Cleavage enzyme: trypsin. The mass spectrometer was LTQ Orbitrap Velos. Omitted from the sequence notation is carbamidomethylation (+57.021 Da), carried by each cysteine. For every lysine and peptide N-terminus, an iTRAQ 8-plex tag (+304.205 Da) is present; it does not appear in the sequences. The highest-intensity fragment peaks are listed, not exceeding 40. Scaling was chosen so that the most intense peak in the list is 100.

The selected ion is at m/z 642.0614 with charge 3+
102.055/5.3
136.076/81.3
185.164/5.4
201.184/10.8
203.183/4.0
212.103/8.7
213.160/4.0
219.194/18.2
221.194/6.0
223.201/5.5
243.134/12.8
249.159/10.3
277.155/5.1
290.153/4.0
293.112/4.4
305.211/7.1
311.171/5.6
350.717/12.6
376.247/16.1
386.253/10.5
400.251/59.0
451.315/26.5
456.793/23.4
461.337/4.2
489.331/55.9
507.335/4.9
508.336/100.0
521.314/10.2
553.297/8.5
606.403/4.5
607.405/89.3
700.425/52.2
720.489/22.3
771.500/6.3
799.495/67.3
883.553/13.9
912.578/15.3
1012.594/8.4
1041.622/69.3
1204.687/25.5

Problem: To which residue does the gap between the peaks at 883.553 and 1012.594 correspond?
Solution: The difference is 129.041, which corresponds to glutamate (E), residue mass 129.043.

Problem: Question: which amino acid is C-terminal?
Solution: Lysine (K).

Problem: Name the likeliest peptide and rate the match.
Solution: ALPNVLEYIVGK
Match probability: 99%

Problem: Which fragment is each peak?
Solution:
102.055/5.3 imm(E)
136.076/81.3 imm(Y)
185.164/5.4 internal VL-CO
201.184/10.8 unknown
203.183/4.0 unknown
212.103/8.7 internal PN
213.160/4.0 internal VL
219.194/18.2 unknown
221.194/6.0 unknown
223.201/5.5 unknown
243.134/12.8 internal LE
249.159/10.3 internal YI-CO
277.155/5.1 internal YI
290.153/4.0 unknown
293.112/4.4 internal EY
305.211/7.1 intact tag
311.171/5.6 internal PNV
350.717/12.6 unknown
376.247/16.1 b1
386.253/10.5 unknown
400.251/59.0 unknown
451.315/26.5 y1
456.793/23.4 unknown
461.337/4.2 a2
489.331/55.9 b2
507.335/4.9 unknown
508.336/100.0 y2
521.314/10.2 unknown
553.297/8.5 internal PNVLE
606.403/4.5 unknown
607.405/89.3 y3
700.425/52.2 b4
720.489/22.3 y4
771.500/6.3 a5
799.495/67.3 b5
883.553/13.9 y5
912.578/15.3 b6
1012.594/8.4 y6
1041.622/69.3 b7
1204.687/25.5 b8